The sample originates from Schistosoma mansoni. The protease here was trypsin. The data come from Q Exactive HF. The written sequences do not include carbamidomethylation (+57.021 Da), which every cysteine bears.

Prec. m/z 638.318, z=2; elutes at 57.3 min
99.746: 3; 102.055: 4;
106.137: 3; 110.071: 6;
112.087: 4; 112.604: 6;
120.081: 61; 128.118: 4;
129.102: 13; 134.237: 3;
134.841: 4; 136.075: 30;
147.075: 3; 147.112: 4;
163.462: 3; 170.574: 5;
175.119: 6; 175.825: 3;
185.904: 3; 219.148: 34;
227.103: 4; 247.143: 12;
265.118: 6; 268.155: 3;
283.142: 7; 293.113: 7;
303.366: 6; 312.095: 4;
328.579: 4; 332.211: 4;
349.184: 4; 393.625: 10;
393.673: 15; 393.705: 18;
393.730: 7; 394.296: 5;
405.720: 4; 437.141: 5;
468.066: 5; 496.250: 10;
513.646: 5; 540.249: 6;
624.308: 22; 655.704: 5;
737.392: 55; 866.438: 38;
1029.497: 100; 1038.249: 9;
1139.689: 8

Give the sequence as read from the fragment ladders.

Precursor: m/z 638.318; charge: 2+; neutral mass: 1274.621 Da.

Take water plus a proton (19.018) as the start and read the y series from the C-terminus:
y1 175.119: +156.101 = R
y3 349.184: +174.065 = a mass that would fit S + S
y4 496.250: +147.066 = F
y5 624.308: +128.058 = Q
y6 737.392: +113.084 = L/I
y7 866.438: +129.046 = E
y8 1029.497: +163.059 = Y
Last y ion to whole peptide (MH+): 246.13 = a gap, perhaps F + V

What the steps support is <246.13>YELQF<174.065>R; they leave the rest open. L is written for L/I.

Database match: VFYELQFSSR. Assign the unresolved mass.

VF weighs 246.137, for the gap of 246.13.
SS weighs 174.064, for the gap of 174.065.
Its calculated mass is 1274.630 Da, and the precursor gives 1274.621.

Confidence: 0.99
Fragment matches:
y(1)+: 175.12
y(3)+: 349.18
y(4)+: 496.25
y(5)+: 624.31
y(6)+: 737.39
y(7)+: 866.44
y(8)+: 1029.50
b(2)+: 247.14
a(2)+: 219.15
internal YE-CO: 265.12
internal YE: 293.11
imm(E): 102.06
imm(R-NH3): 112.09
imm(F): 120.08
imm(Y): 136.08